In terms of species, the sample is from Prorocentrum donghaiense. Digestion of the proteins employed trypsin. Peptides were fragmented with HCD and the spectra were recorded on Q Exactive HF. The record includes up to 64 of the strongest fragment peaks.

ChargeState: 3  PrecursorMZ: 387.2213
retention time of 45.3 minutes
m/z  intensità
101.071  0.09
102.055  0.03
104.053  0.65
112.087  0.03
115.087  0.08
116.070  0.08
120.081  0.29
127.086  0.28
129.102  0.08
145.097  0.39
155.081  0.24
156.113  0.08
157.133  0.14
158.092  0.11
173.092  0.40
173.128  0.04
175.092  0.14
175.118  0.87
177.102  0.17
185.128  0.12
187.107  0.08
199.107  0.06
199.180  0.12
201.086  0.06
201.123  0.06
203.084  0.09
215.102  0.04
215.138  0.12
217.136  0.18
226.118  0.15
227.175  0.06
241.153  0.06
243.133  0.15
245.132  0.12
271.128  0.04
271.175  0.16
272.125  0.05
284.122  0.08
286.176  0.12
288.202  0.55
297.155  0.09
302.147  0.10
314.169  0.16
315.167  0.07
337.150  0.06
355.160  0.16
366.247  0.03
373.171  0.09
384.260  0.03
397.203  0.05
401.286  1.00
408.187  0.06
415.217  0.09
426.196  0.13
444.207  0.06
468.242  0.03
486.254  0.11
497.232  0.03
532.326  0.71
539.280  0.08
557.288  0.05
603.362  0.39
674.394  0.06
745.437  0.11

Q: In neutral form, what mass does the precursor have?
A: Result 1158.642 Da; calc: (m/z − 1.00728) × 3.

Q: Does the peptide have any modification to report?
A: No reportable modification.

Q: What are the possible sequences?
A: TAIEAAAMLLR
Chance of being right: 99%
Not ruled out: none

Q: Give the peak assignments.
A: y3 = 401.286; y1 = 175.118; y4 = 532.326; imm M = 104.053; y2 = 288.202; b2 = 173.092; a2 = 145.097; y5 = 603.362; b2-H2O = 155.081; int. ML-CO = 217.136; y2-NH3 = 271.175; int. AIE = 314.169; int. IE = 243.133; int. AI-CO = 157.133; int. LL-CO = 199.180; int. IE-CO = 215.138; b3 = 286.176; int. AI = 185.128; int. ML = 245.132; b5 = 486.254; y1-NH3 = 158.092; y7 = 745.437; int. AM = 203.084; b4 = 415.217; b6-H2O = 539.280; int. LL = 227.175; y6 = 674.394; int. EA = 201.086; int. EAA = 272.125; b6 = 557.288; b4-H2O = 397.203; b5-H2O = 468.242; imm R-NH3 = 112.087; y3-NH3 = 384.260; imm E = 102.055